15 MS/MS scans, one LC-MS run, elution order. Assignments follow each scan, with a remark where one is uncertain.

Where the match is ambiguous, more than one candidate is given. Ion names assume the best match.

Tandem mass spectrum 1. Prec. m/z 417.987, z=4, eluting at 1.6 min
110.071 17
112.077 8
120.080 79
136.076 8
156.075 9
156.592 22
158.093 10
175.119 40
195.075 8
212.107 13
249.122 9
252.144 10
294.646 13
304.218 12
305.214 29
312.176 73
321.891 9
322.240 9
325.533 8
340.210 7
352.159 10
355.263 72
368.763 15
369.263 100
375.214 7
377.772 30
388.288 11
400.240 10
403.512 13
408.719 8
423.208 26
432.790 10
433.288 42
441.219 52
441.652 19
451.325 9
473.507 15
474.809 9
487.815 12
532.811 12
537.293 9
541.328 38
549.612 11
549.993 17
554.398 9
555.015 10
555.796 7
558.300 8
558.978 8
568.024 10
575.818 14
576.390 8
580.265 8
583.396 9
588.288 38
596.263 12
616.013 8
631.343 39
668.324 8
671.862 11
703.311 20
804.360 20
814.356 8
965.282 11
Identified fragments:
175.12	y1
312.18	y2
156.59	y2^2
441.22	y3
588.29	y4
294.65	y4^2
703.31	y5
352.16	y5^2
804.36	y6
369.26	b1^2
433.29	b2^2
541.33	b4^2
158.09	y1-NH3
423.21	y3-H2O
212.11	y3-H2O^2
474.81	b3-H2O^2
532.81	b4-NH3^2
110.07	immonium H
120.08	immonium F
305.21	whole tag
Putative IDs:
  [TMTpro]-K[TMTpro]QTDFEHR [99%]
Elemental formula: C61[13C]14H119N17[15N]4O21 | Matched intensity: 55% | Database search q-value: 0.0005 | Order not shown by the fragments: none

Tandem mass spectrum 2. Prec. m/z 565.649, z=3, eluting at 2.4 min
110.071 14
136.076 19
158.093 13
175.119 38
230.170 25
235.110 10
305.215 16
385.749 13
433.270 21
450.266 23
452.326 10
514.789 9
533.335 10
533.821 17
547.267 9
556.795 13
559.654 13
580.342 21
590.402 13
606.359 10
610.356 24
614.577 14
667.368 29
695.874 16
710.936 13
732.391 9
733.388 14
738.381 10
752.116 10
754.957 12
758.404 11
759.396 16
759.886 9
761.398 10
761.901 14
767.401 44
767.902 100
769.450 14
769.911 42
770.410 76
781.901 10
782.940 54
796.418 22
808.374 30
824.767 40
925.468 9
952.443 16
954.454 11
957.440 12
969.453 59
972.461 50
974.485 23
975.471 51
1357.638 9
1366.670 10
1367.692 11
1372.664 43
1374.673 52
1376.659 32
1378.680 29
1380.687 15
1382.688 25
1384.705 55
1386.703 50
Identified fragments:
175.12	y1
385.75	y3^2
450.27	y4^2
514.79	y5^2
433.27	b2
580.34	b3
667.37	b4
796.42	b5
925.47	b6
158.09	y1-NH3
590.40	y2-NH3
559.65	precursor-H2O^3
136.08	immonium Y
305.22	whole tag
Putative IDs:
  [TMTpro]-GAFSEEYK[TMTpro]R [99%]
Elemental formula: C64[13C]14H121N15[15N]4O22 | Matched intensity: 17% | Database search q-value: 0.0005 | Order not shown by the fragments: G1-A2, Y7-K8

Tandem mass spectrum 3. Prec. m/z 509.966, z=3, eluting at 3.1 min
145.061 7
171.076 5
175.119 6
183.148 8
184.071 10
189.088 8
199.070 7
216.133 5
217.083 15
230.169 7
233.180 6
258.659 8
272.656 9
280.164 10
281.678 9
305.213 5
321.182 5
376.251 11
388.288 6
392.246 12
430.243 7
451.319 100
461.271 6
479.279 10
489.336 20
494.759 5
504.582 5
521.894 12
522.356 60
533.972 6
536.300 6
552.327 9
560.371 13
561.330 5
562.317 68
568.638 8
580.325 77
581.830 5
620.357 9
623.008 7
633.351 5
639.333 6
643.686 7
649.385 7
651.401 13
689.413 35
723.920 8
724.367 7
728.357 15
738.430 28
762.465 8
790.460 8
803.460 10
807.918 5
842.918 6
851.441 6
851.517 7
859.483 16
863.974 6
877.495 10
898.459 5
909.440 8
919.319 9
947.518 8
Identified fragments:
451.32	y1
522.36	y2
651.40	y3
738.43	y4
851.52	y5
392.25	b1
479.28	b2
580.33	b3
790.46	b5
877.50	b6
461.27	b2-H2O
562.32	b3-H2O
859.48	b6-H2O
552.33	a3
762.47	a5
171.08	int. ST-H2O
189.09	int. ST
199.07	int. SE-H2O
217.08	int. SE
305.21	whole tag
Putative IDs:
  [TMTpro]-SSTPLSEAK[TMTpro] [99%]
Elemental formula: C54[13C]14H116N12[15N]4O22 | Matched intensity: 56% | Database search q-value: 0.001 | Order not shown by the fragments: none

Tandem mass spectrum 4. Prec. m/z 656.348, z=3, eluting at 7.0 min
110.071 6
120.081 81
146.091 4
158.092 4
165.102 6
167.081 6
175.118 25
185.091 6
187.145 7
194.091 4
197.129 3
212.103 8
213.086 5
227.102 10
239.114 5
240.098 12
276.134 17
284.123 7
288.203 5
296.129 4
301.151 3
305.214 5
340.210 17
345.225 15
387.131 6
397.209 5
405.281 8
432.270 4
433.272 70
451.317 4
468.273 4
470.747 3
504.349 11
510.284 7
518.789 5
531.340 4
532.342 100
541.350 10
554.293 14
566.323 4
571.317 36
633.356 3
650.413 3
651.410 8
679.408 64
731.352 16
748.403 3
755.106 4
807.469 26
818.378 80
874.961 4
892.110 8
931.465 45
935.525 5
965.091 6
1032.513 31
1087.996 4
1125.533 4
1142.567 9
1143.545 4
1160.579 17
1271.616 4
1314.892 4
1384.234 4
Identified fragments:
175.12	y1
288.20	y2
345.23	y3
571.32	y5
731.35	y6
818.38	y7
931.47	y8
1032.51	y9
1160.58	y10
433.27	b1
532.34	b2
679.41	b3
807.47	b4
935.53	b5
158.09	y1-NH3
554.29	y5-NH3
1142.57	y10-H2O
1143.55	y10-NH3
1271.62	y11-NH3
405.28	a1
504.35	a2
651.41	a3
227.10	int. PE
276.13	int. FQ
284.12	int. PEG
387.13	int. C[Carbamidomethyl]PE
397.21	int. PEGL
120.08	immonium F
305.21	whole tag
Putative IDs:
  [TMTpro]-QVFQQTISC[Carbamidomethyl]PEGLR [99%]
Elemental formula: C79[13C]7H140N22[15N]2O26S | Matched intensity: 79% | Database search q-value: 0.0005 | Order not shown by the fragments: P10-E11

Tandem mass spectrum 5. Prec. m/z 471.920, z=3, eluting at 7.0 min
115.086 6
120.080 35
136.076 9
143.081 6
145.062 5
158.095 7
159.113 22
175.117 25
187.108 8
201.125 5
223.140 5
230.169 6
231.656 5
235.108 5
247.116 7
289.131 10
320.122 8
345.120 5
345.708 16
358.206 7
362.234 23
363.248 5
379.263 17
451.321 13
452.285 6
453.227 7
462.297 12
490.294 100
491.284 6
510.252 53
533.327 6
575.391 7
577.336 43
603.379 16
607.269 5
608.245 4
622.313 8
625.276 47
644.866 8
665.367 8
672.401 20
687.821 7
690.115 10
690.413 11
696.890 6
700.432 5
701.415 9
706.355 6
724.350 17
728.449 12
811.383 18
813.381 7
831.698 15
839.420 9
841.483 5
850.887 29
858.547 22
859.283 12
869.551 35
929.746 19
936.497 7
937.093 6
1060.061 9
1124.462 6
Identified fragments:
175.12	y1
453.23	y3
510.25	y4
625.28	y5
724.35	y6
811.38	y7
362.23	b1
490.29	b2
603.38	b3
690.41	b4
158.10	y1-NH3
289.13	y2-NH3
247.12	y4-NH3^2
607.27	y5-H2O
608.25	y5-NH3
672.40	b4-H2O
462.30	a2
575.39	a3
159.11	int. SV-CO
187.11	int. SV
201.13	int. IS
320.12	int. DGF
120.08	immonium F
Putative IDs:
  [TMTpro]-GQISVDGFMR [99%]
Elemental formula: C55[13C]7H101N15[15N]2O18S | Matched intensity: 52% | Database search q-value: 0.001 | Order not shown by the fragments: F8-M9

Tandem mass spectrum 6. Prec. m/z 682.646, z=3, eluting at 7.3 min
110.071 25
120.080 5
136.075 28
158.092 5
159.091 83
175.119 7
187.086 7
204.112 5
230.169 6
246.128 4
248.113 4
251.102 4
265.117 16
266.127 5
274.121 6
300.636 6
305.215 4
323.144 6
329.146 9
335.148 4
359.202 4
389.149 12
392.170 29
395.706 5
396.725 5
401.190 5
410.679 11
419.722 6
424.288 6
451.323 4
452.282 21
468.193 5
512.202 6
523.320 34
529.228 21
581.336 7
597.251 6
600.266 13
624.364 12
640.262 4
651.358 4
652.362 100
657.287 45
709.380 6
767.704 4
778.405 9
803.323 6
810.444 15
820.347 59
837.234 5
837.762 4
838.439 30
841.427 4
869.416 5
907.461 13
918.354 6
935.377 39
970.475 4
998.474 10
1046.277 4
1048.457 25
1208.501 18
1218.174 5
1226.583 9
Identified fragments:
175.12	y1
335.15	y2
392.17	y3
529.23	y4
265.12	y4^2
600.27	y5
300.64	y5^2
657.29	y6
329.15	y6^2
820.35	y7
410.68	y7^2
935.38	y8
468.19	y8^2
1048.46	y9
1208.50	y10
452.28	b1
523.32	b2
652.36	b3
838.44	b4
998.47	b5
1226.58	b7
158.09	y1-NH3
512.20	y4-NH3
640.26	y6-NH3
803.32	y7-NH3
918.35	y8-NH3
424.29	a1
624.36	a3
810.44	a4
970.48	a5
246.13	int. C[Carbamidomethyl]L-CO
266.13	int. GAH
274.12	int. C[Carbamidomethyl]L
323.14	int. GAHG
389.15	int. C[Carbamidomethyl]LD
110.07	immonium H
120.08	immonium F
136.08	immonium Y
159.09	immonium W
305.22	whole tag
Putative IDs:
  [TMTpro]-FAEWC[Carbamidomethyl]LDYGAHGC[Carbamidomethyl]R [99%]
Elemental formula: C84[13C]7H129N23[15N]2O25S2 | Matched intensity: 85% | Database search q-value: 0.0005 | Order not shown by the fragments: none

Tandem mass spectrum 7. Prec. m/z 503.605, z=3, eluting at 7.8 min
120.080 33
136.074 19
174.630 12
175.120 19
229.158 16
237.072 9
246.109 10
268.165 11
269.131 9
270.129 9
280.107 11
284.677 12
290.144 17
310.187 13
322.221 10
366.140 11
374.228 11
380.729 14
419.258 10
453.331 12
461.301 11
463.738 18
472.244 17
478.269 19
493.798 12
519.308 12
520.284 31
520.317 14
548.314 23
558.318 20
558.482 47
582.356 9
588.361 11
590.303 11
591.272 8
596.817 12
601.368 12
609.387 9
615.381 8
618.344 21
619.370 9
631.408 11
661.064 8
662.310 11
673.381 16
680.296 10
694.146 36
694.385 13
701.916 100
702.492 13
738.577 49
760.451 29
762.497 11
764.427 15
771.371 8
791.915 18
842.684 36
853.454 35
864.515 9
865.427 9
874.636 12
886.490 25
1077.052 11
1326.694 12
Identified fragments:
175.12	y1
290.14	y2
591.27	y5
662.31	y6
548.31	b2
472.24	y9-H2O^2
520.32	a2
Putative IDs:
  [TMTpro]-WGVISASVDDR [90%]
Elemental formula: C60[13C]7H106N16[15N]2O21 | Matched intensity: 10% | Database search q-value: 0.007 | Order not shown by the fragments: W1-G2, V3-S5, S7-D9

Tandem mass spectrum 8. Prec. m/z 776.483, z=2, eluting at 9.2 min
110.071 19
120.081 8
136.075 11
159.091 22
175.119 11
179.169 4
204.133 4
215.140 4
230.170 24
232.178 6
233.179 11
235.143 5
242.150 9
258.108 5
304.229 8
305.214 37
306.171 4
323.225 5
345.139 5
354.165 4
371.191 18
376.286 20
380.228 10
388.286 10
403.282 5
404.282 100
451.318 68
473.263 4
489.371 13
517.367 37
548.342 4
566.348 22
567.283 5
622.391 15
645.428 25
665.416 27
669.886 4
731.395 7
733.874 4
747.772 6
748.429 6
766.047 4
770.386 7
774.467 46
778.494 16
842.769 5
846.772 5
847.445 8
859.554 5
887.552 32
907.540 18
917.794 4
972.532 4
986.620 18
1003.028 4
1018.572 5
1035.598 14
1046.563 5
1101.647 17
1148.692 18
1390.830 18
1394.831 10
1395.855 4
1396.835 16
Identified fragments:
451.32	y1
566.35	y2
665.42	y3
778.49	y4
907.54	y5
1035.60	y6
1148.69	y7
404.28	b1
517.37	b2
645.43	b3
774.47	b4
887.55	b5
986.62	b6
1101.65	b7
548.34	y2-H2O
1018.57	y6-NH3
376.29	a1
489.37	a2
859.55	a5
242.15	int. IQ
258.11	int. QE
371.19	int. IQE
305.21	whole tag
Putative IDs:
  [TMTpro]-VIQEIVDK[TMTpro] [99%]
Elemental formula: C58[13C]14H124N12[15N]4O20 | Matched intensity: 64% | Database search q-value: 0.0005 | Order not shown by the fragments: none

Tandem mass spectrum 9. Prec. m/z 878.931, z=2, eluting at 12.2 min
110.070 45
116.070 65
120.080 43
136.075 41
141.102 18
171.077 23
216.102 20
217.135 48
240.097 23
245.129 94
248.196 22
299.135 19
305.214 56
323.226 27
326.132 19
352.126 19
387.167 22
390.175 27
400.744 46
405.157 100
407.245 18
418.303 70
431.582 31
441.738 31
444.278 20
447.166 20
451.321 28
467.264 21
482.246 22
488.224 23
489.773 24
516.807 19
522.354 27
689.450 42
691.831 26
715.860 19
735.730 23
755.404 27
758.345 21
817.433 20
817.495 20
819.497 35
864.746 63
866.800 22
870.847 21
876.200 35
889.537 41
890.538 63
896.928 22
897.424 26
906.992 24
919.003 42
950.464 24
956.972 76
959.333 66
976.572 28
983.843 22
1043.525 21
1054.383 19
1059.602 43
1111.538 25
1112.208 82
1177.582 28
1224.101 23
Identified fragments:
116.07	y1
418.30	b1
689.45	b4
889.54	b6
976.57	b7
245.13	y2-H2O
1059.60	b8-H2O
120.08	immonium F
305.21	whole tag
Putative IDs:
  [TMTpro]-LLGTEASTC[Carbamidomethyl]C[Carbamidomethyl]PFP [90%]
Elemental formula: C70[13C]7H122N16[15N]2O24S2 | Matched intensity: 22% | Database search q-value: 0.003 | Order not shown by the fragments: L2-T4, E5-A6, T8-F12

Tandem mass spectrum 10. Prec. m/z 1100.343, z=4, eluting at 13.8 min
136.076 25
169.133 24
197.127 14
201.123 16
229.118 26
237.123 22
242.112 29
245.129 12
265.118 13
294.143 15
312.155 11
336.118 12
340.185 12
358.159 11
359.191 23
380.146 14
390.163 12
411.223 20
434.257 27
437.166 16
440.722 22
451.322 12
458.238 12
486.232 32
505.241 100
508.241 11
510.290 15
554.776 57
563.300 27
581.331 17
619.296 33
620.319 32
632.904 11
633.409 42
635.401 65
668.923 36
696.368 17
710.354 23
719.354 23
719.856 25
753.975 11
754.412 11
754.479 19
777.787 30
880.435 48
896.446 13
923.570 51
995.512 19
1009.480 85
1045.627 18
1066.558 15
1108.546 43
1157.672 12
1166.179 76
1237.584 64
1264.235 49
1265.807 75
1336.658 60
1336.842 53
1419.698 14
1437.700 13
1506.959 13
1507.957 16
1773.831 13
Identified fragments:
451.32	y1
635.40	y3
1265.81	y6
633.41	y6^2
1336.84	y7
668.92	y7^2
1506.96	y9
753.98	y9^2
923.57	y12^2
1045.63	y14^2
1166.18	y17^2
777.79	y17^3
1264.24	y19^2
434.26	b1
563.30	b2
620.32	b3
880.44	b5
1009.48	b6
1108.55	b7
1237.58	b8
1336.66	b9
1437.70	b10
1157.67	y17-NH3^2
1419.70	b10-H2O
169.13	int. VP-CO
197.13	int. VP
201.12	int. VT
229.12	int. EV
237.12	int. TY-CO
242.11	int. PGS
245.13	int. PF
265.12	int. TY
336.12	int. YDG
340.19	int. PLE
358.16	int. EVE
380.15	int. TYD
390.16	int. PYE
411.22	int. PLEA
437.17	int. TYDG
486.23	int. PGSPF
510.29	int. PLEAV
581.33	int. PLEAVA
136.08	immonium Y
754.48	y9^2+i
1507.96	y9+i
Putative IDs:
  [TMTpro]-EEGPYEVEVTYDGVPVPGSPFPLEAVAPTK[TMTpro]PSK[TMTpro] [99%]
Elemental formula: C184[13C]21H316N38[15N]6O61 | Matched intensity: 75% | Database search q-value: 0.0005 | Order not shown by the fragments: P4-Y5, Y11-V14, P15-V16, P17-S19, P20-F21, P22-E24, A25-V26, P28-K30, P31-S32

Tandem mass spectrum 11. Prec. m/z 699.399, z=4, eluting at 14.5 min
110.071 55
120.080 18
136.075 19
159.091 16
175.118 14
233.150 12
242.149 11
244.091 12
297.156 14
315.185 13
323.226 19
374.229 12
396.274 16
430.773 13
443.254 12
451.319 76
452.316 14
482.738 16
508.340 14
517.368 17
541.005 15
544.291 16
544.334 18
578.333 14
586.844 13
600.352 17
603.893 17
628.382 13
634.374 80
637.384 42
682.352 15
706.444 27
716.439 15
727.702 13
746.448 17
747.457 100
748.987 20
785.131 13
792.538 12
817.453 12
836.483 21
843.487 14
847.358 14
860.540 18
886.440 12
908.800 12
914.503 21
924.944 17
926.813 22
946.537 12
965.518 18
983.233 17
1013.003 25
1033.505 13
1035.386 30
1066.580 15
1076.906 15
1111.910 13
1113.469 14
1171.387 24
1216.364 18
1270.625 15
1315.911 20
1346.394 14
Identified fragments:
451.32	y1
637.38	y3
836.48	y5
965.52	y6
634.37	b3
747.46	b4
860.54	b5
Putative IDs:
  [TMTpro]-ESLILQVSVLTDQVEAQGEK[TMTpro] [90%]
Elemental formula: C110[13C]14H210N26[15N]4O41 | Matched intensity: 27% | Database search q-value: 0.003 | Order not shown by the fragments: E1-L3, Q6-V14, A16-Q17, G18-E19

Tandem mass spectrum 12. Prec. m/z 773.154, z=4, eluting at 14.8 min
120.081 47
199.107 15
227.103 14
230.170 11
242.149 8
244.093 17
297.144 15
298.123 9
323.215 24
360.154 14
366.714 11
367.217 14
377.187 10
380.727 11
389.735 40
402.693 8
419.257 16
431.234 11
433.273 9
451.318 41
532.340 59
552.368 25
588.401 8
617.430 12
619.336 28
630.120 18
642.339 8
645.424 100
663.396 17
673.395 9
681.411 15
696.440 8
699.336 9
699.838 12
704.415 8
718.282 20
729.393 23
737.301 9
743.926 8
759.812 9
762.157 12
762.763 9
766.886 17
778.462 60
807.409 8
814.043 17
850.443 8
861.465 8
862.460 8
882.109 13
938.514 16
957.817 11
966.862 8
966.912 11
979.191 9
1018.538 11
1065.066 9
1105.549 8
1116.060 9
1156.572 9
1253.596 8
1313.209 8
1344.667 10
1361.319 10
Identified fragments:
451.32	y1
552.37	y2
681.41	y3
778.46	y4
389.74	y4^2
419.26	b1
532.34	b2
645.42	b3
663.40	y3-H2O
380.73	y4-H2O^2
617.43	a3
199.11	int. PE-CO
227.10	int. PE
244.09	int. DQ
360.15	int. PFD
120.08	immonium F
Putative IDs:
  [TMTpro]-NLIPFDQM[Oxidation]TIEDLNEAFPETK[TMTpro] [90%]
Elemental formula: C126[13C]14H219N27[15N]4O44S | Matched intensity: 48% | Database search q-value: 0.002 | Order not shown by the fragments: P4-F17

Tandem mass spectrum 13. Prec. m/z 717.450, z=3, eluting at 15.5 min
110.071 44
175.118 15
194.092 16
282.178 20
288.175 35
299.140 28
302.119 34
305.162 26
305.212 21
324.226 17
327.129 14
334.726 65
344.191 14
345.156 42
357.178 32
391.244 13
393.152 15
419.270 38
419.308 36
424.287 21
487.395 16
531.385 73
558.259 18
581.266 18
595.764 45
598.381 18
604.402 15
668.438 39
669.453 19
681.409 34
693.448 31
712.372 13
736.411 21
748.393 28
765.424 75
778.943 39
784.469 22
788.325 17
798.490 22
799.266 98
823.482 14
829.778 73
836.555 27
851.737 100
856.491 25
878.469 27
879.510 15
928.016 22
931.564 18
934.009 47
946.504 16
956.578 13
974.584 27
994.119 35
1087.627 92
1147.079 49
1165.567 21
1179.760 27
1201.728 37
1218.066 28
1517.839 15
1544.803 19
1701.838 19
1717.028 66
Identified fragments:
175.12	y1
765.42	y7
1201.73	y11
531.39	b2
668.44	b3
334.73	b3^2
305.16	y2-NH3
748.39	y7-NH3
282.18	int. PAL
324.23	int. LPL
110.07	immonium H
305.21	whole tag
Putative IDs:
  [TMTpro]-LLHPALPLLLGATLTFR [90%]
Elemental formula: C97[13C]7H173N23[15N]2O23 | Matched intensity: 23% | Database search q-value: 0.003 | Order not shown by the fragments: L1-L2, P4-L6, P7-L10, G11-F16

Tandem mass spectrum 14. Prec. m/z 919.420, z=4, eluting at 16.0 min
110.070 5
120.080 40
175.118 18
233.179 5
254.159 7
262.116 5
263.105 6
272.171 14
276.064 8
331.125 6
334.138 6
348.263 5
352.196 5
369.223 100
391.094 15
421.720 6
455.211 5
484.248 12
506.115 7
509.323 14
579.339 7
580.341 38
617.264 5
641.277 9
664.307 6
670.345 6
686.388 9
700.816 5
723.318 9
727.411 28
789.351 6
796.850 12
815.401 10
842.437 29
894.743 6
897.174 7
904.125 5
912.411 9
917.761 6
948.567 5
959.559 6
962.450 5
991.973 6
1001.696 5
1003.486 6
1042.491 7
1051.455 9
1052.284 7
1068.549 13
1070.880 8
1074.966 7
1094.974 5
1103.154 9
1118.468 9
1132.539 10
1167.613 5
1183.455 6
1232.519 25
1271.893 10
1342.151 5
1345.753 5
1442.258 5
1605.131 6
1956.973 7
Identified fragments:
175.12	y1
272.17	y2
369.22	y3
484.25	y4
815.40	y7
962.45	y8
1132.54	y10
580.34	b3
727.41	b4
842.44	b5
1232.52	b8
254.16	y2-H2O
352.20	y3-NH3
1068.55	y10-CH4SO
1167.61	y11-CH4SO
262.12	int. NF
276.06	int. DC[Carbamidomethyl]
331.13	int. TDN
334.14	int. AFD
506.12	int. DC[Carbamidomethyl]DD
120.08	immonium F
Putative IDs:
  [TMTpro]-GFAFDC[Carbamidomethyl]DDVNFTTDNLC[Carbamidomethyl]FVGLM[Oxidation]SMIDPPR [80%]
  [TMTpro]-GFAFDC[Carbamidomethyl]DDVNFTTDNLC[Carbamidomethyl]FVGLMSM[Oxidation]IDPPR [10%]

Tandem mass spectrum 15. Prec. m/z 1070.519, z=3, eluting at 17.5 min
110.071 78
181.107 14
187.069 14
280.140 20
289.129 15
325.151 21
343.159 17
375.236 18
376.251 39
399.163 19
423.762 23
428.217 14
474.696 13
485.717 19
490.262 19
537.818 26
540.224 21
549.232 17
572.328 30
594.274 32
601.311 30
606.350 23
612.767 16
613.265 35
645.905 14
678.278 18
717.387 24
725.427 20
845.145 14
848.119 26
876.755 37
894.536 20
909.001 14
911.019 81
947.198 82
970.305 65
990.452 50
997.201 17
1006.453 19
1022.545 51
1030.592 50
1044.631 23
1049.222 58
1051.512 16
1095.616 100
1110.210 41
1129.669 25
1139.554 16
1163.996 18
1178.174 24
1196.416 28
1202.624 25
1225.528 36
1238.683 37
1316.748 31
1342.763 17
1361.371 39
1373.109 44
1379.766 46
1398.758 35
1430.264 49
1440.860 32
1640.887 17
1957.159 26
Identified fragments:
375.24	y3
490.26	y4
717.39	y6
1030.59	y9
1129.67	y10
376.25	b1
606.35	b3
1225.53	b8
Putative IDs:
  [TMTpro]-ATEC[Carbamidomethyl]C[Carbamidomethyl]GNQAAGNDALQDVLSLLNDLSR [90%]
Elemental formula: C124[13C]7H218N38[15N]2O49S2 | Matched intensity: 12% | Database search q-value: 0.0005 | Order not shown by the fragments: T2-E3, C4-Q8, A9-D17, L19-L21, L22-N23, L25-R27

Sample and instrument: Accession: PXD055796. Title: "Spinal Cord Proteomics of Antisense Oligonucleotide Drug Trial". Taxonomy: Homo sapiens. Sample details: run type: fraction series; material: spinal cord tissue; extract: high-pH reversed-phase peptide fraction; fraction: 86. Digestion protease: trypsin. Instrument: Orbitrap Astral; fragmentation: HCD.